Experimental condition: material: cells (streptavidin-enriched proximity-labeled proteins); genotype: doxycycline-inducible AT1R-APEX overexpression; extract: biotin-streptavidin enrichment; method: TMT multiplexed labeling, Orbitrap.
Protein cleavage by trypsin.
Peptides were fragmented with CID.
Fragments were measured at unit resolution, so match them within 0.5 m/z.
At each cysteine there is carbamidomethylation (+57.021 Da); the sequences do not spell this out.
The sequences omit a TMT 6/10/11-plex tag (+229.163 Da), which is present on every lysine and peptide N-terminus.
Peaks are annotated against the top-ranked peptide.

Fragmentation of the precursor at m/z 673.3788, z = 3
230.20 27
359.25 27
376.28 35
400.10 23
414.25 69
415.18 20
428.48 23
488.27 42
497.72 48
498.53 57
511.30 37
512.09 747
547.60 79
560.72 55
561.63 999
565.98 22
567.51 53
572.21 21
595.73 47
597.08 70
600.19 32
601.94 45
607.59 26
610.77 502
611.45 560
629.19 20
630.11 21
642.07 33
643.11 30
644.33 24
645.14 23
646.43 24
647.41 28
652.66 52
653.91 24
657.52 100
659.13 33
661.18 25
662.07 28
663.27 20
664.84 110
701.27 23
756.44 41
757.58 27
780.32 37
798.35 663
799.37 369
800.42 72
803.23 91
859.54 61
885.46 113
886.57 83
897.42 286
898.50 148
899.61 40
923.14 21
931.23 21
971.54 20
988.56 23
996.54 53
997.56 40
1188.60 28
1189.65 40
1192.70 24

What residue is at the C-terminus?
Arginine, written R.

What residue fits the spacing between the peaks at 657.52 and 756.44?
The interval measures 98.92 and matches valine (V), residue mass 99.07.

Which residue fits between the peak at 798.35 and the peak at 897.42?
The separation is 99.07, consistent with valine (V) at residue mass 99.07.

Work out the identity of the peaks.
{"561.63": "b8++", "512.09": "b7++", "798.35": "y8", "610.77": "b9++", "799.37": "y8 iso1", "897.42": "y9", "898.50": "y9 iso1", "885.46": "b6", "657.52": "b4", "803.23": "b13++", "414.25": "y4", "996.54": "y10", "756.44": "b5", "997.56": "y10 iso1", "780.32": "y8-H2O", "701.27": "y7", "415.18": "y4 iso1"}

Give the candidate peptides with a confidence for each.
SQVLVEHVVPASEPAAR, confident